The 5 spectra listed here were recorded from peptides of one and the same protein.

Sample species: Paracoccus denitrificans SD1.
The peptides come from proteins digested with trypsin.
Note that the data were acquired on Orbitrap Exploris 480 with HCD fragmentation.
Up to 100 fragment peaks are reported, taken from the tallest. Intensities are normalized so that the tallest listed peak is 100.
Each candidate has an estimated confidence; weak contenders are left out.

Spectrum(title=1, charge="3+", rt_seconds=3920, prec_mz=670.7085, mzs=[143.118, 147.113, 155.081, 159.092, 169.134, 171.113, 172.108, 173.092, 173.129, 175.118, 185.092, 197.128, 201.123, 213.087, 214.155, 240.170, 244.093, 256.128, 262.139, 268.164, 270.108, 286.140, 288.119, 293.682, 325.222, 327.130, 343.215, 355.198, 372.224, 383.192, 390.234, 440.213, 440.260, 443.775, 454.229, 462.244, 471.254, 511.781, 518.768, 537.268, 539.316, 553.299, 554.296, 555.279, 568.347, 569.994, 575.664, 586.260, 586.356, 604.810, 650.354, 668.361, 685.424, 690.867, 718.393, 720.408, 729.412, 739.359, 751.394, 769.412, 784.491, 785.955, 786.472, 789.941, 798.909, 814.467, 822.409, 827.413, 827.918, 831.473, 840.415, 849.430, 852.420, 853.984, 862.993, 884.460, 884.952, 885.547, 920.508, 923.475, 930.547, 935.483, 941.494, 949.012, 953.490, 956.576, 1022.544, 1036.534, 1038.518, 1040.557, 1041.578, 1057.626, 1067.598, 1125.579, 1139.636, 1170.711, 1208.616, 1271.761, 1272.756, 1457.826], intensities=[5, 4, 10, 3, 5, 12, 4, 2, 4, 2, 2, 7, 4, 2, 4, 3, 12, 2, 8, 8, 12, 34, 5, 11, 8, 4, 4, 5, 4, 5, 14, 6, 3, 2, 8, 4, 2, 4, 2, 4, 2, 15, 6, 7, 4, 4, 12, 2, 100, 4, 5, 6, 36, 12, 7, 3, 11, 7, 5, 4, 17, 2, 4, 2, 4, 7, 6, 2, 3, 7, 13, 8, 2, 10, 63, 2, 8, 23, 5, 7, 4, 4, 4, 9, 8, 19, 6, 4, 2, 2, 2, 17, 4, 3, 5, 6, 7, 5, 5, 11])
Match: IGDPGIGETLTATVVPVKDK, probability 0.99
Ions assigned:
143.12  a2
147.11  y1
155.08  internal PG
169.13  internal VP-CO
171.11  b2
173.09  internal TA
173.13  internal TV-CO
185.09  internal DP-CO
197.13  internal VP
201.12  internal TV
213.09  internal DP
262.14  y2
268.16  internal PGI
270.11  internal GDP
286.14  b3
288.12  internal GET
293.68  y5++
325.22  internal PVK
327.13  internal GDPG
343.22  y6++
355.20  a4
372.22  y3-H2O
383.19  b4
390.23  y3
440.21  b5
454.23  internal PGIGE
553.30  b6
555.28  internal PGIGET
568.35  y5-H2O
575.66  y17+++
586.36  y5
685.42  y6
720.41  y14-H2O++
729.41  y14++
739.36  b8
784.49  y7
785.96  y15++
814.47  y16++
840.42  b9
853.98  y17-H2O++
862.99  y17++
885.55  y8
920.51  y18++
935.48  b10-H2O
949.01  y19++
953.49  b10
956.58  y9
1036.53  b11-H2O
1057.63  y10
1125.58  b12
1170.71  y11
1208.62  b13-H2O
1271.76  y12
1272.76  y12 M+1
1457.83  y14

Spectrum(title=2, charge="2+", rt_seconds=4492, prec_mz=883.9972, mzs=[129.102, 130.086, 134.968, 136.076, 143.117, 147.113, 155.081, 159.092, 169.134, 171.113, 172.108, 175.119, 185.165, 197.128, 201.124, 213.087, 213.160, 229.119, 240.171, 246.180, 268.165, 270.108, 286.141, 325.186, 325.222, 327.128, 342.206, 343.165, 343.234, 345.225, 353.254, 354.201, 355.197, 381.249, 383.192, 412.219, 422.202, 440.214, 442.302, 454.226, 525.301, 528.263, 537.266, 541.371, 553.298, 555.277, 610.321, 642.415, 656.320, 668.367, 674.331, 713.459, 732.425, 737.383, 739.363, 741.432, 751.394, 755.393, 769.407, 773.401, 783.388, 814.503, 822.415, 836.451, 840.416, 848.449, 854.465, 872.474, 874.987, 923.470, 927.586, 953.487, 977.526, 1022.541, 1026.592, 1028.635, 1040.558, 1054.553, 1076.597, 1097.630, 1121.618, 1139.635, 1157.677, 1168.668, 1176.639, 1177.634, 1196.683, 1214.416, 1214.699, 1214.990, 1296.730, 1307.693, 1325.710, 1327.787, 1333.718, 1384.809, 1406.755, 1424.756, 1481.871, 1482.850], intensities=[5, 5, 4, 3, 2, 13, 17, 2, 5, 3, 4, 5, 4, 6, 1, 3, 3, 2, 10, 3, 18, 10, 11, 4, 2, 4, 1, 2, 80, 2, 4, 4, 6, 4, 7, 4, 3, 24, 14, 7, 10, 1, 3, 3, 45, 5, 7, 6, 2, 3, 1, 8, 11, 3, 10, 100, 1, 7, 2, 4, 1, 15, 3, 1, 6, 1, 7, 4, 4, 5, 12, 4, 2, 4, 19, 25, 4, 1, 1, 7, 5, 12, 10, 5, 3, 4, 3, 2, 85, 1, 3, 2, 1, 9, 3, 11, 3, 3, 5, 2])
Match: IGDPGIGETLTATVVPVK, probability 0.99
Ions assigned:
129.10  y1-H2O
130.09  y1-NH3
143.12  a2
147.11  y1
155.08  internal PG
169.13  internal VP-CO
171.11  b2
197.13  internal VP
201.12  internal TV
213.09  internal DP
246.18  y2
268.17  internal PGI
270.11  internal GDP
286.14  b3
325.19  internal PGIG
325.22  y3-H2O
327.13  internal GDPG
343.23  y3
355.20  a4
383.19  b4
412.22  a5
422.20  b5-H2O
440.21  b5
442.30  y4
454.23  internal PGIGE
525.30  a6
541.37  y5
553.30  b6
555.28  internal PGIGET
610.32  b7
642.42  y6
713.46  y7
732.43  y15-H2O++
739.36  b8
741.43  y15++
814.50  y8
840.42  b9
874.99  p-H2O++
927.59  y9
953.49  b10
1028.64  y10
1157.68  y11
1196.68  y12-H2O
1214.70  y12
1307.69  b14-H2O
1327.79  y13
1384.81  y14
1406.76  b15-H2O
1424.76  b15
1481.87  y15
Probably co-isolated: LVEEGAAAPQTIDAILR, 2+, precursor 883.99. Ions: y1 175.12, b2 213.16, b5 528.26, y9 1026.59, y10 1097.63, y11 1168.67, y13 1296.73

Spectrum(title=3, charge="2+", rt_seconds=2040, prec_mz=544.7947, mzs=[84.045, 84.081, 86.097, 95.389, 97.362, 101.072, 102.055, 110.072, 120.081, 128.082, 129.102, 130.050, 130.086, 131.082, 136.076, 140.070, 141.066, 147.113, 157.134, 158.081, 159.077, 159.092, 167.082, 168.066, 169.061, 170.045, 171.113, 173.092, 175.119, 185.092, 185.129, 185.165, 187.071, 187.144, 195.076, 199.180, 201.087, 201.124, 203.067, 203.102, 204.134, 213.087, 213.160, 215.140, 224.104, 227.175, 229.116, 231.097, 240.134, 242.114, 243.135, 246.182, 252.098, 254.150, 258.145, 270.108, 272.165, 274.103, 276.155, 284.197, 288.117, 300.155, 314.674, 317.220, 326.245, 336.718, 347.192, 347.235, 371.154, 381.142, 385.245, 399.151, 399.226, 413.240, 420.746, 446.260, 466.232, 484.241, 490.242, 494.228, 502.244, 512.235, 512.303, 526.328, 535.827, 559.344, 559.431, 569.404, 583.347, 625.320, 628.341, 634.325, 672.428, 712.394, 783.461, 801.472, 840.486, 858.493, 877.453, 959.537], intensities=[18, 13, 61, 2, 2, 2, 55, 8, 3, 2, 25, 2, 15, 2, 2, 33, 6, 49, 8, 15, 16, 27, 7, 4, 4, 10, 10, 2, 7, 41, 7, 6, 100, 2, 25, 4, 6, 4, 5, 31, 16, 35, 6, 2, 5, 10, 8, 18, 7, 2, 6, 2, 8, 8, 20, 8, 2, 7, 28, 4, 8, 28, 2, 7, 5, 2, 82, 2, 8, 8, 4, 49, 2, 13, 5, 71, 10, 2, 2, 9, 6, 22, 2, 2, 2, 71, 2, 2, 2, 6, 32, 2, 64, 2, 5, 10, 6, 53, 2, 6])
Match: ETGELLVAEK, probability 0.99
Ions assigned:
84.05  imm(E-H2O)
84.08  imm(K-NH3)
86.10  imm(L/I)
102.06  a1
129.10  y1-H2O
130.09  y1-NH3
131.08  internal TG-CO
141.07  internal TG-H2O
147.11  y1
159.08  internal TG
169.06  internal GE-H2O
171.11  internal VA
173.09  internal AE-CO
185.17  internal LV-CO
187.07  internal GE
199.18  internal LL-CO
201.09  internal AE
203.10  a2
213.09  b2-H2O
213.16  internal LV
215.14  internal EL-CO
227.18  internal LL
231.10  b2
243.14  internal EL
258.15  y2-H2O
270.11  b3-H2O
276.16  y2
284.20  internal LVA
288.12  b3
300.16  internal GEL
326.25  internal LLV
336.72  y6++
347.19  y3
399.15  b4-H2O
413.24  internal GELL
420.75  y8-H2O++
446.26  y4
512.24  b5-H2O
559.34  y5
625.32  b6-H2O
672.43  y6
783.46  y7-H2O
801.47  y7
840.49  y8-H2O
858.49  y8
959.54  y9

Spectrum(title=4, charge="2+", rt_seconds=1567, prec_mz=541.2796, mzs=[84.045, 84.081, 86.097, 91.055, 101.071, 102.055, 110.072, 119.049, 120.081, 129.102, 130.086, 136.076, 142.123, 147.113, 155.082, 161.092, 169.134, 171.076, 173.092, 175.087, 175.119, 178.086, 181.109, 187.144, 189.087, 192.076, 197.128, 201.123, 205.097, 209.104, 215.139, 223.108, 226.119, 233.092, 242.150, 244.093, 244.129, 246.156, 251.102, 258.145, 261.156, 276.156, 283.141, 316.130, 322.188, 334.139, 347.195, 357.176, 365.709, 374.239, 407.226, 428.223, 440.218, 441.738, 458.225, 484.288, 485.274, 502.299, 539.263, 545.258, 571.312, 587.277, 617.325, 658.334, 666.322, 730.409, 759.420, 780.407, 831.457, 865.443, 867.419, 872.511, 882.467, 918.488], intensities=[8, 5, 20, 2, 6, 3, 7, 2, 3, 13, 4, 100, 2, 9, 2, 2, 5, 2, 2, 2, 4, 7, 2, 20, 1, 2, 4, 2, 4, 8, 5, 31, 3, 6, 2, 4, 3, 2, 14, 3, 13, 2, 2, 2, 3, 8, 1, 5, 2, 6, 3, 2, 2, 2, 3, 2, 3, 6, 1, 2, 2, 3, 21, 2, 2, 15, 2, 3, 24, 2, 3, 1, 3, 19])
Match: YSTLDQINK, probability 0.99
Ions assigned:
84.05  imm(Q-NH3)
84.08  imm(K-NH3)
86.10  imm(L/I)
101.07  imm(Q)
129.10  y1-H2O
130.09  y1-NH3
136.08  imm(Y)
147.11  y1
161.09  internal ST-CO
171.08  internal ST-H2O
187.14  internal TL-CO
189.09  internal ST
197.13  internal TL-H2O
215.14  internal TL
223.11  a2
233.09  b2-H2O
242.15  internal QI
244.09  internal DQ
244.13  y2-NH3
251.10  b2
261.16  y2
334.14  b3-H2O
357.18  internal LDQ
365.71  y6++
374.24  y3
407.23  y7-H2O++
458.23  internal TLDQ
484.29  y4-H2O
485.27  y4-NH3
502.30  y4
617.33  y5
730.41  y6
831.46  y7
918.49  y8

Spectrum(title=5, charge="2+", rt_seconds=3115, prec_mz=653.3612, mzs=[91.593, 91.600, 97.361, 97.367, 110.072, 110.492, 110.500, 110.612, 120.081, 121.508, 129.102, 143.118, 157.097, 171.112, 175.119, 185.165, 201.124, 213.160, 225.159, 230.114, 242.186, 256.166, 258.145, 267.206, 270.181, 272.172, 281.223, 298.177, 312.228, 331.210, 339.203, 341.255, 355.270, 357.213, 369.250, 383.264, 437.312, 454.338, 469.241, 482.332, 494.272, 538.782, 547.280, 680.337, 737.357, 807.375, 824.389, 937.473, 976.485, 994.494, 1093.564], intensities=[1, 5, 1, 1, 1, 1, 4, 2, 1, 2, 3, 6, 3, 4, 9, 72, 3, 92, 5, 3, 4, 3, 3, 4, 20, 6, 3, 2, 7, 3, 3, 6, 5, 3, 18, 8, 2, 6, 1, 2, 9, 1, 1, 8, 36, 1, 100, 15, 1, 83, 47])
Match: VLVGISGGEYGVR, probability 0.99
Ions assigned:
129.10  internal VG-CO
143.12  internal GI-CO
157.10  internal VG
171.11  internal GI
175.12  y1
185.17  a2
201.12  internal IS
213.16  b2
258.15  internal GIS
270.18  internal LVG
312.23  b3
331.21  y3
341.26  a4
357.21  internal VGIS
369.25  b4
383.26  internal LVGI
454.34  a5
469.24  y9++
482.33  b5
494.27  y4
547.28  y11++
680.34  y6
737.36  y7
824.39  y8
937.47  y9
976.49  y10-H2O
994.49  y10
1093.56  y11

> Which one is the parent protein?
Putative dehydrogenase XoxF (xoxF, P29968).

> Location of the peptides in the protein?
YSTLDQINK (47-55), IGDPGIGETLTATVVPVK (164-181), IGDPGIGETLTATVVPVKDK (164-183), VLVGISGGEYGVR (184-196), ETGELLVAEK (355-364).

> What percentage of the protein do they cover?
The peptides cover 52 of the 600 residues, i.e. 9%.